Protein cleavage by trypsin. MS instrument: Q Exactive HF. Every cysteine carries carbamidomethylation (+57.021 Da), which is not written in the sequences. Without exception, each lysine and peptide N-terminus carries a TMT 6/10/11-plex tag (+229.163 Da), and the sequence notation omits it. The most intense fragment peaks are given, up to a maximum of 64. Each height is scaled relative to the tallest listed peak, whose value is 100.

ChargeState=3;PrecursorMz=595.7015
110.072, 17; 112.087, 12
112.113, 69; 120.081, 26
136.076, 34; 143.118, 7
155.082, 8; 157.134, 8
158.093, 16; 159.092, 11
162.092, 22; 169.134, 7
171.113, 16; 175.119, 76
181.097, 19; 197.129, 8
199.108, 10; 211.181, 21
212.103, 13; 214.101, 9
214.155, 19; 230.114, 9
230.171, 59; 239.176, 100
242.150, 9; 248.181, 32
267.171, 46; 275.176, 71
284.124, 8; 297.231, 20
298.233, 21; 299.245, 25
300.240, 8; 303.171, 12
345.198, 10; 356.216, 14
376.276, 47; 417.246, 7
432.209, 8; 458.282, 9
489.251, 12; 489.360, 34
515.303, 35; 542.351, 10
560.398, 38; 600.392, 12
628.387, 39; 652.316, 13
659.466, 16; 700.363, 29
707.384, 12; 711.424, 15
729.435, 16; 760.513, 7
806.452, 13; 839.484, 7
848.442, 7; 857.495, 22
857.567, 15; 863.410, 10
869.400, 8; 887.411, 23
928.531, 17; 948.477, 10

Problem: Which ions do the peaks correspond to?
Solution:
* 230.171 = whole tag
* 345.198 = b1
* 376.276 = y1
* 458.282 = b2
* 489.360 = y2
* 515.303 = b3
* 560.398 = y3
* 600.392 = a4
* 628.387 = b4
* 659.466 = y4
* 711.424 = b5-H2O
* 729.435 = b5
* 760.513 = y5
* 839.484 = b6-H2O
* 857.495 = b6
* 857.567 = y6
* 928.531 = b7

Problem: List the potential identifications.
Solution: DLGLTQAPTVALK 0.99

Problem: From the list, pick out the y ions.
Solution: y1, y2, y3, y4, y5 and y6.

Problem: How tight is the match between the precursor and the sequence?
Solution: Error +0.8 ppm vs. calculated m/z 595.7011.

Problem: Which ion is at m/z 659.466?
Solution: The peak at m/z 659.466 belongs to y4, i.e. the last 4 residues (VALK), charge 1+.